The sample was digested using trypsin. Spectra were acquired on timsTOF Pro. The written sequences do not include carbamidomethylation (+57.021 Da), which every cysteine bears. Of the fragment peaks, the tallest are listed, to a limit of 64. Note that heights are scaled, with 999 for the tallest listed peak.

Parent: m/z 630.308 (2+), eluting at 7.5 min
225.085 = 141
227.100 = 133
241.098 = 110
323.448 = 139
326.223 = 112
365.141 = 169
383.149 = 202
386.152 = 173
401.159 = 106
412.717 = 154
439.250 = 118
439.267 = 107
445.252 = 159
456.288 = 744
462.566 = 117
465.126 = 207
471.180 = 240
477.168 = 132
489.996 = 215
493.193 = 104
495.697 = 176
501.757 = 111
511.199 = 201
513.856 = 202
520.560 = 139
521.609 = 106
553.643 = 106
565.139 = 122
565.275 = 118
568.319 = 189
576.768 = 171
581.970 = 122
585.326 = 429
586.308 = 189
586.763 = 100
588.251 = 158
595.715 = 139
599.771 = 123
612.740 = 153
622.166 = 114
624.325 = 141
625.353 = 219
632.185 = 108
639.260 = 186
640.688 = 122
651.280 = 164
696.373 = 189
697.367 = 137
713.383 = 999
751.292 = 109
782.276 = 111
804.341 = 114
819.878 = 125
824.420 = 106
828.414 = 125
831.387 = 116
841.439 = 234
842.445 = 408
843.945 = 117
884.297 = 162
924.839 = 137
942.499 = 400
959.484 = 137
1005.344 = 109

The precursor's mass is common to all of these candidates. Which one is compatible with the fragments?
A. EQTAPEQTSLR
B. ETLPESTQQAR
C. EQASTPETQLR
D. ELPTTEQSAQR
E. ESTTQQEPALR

Result: E, ESTTQQEPALR. Totals of matched b and y ions: 1 for A, 0 for B, 1 for C, 0 for D and 6 for E.

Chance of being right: 0.99
Fragment matches: 401.159 b4-H2O; 412.717 y7-NH3++; 439.267 y4-NH3; 456.288 y4; 585.326 y5; 696.373 y6-NH3; 713.383 y6; 804.341 b7; 824.420 y7-NH3; 841.439 y7; 942.499 y8